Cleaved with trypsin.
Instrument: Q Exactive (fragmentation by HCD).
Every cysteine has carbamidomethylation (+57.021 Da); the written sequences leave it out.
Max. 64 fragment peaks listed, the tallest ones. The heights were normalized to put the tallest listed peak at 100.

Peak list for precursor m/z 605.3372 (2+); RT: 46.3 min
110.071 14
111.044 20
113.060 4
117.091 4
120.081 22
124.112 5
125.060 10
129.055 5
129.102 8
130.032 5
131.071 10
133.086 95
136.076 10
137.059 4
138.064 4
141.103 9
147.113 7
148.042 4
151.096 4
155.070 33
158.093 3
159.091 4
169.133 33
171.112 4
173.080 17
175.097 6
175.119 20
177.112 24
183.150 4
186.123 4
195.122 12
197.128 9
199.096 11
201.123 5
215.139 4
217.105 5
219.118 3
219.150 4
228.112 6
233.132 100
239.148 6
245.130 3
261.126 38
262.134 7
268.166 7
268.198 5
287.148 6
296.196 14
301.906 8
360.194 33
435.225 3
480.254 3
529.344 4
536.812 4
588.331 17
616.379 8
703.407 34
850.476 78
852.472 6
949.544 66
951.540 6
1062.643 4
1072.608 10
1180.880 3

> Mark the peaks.
* 175.119 = y(1) +R
* 529.344 = y(4) +LQI
* 616.379 = y(5) +S
* 703.407 = y(6) +S
* 850.476 = y(7) +F
* 949.544 = y(8) +V
* 261.126 = b(2) +M(ox)I
* 360.194 = b(3) +V
* 158.093 = y(1)-NH3
* 197.128 = b(2)-CH4SO
* 296.196 = b(3)-CH4SO
* 233.132 = a(2)
* 201.123 = int(SL)
* 435.225 = int(FSSL)
* 120.081 = Imm-F

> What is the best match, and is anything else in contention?
1) M(ox)IVFSSLQIR (very strong)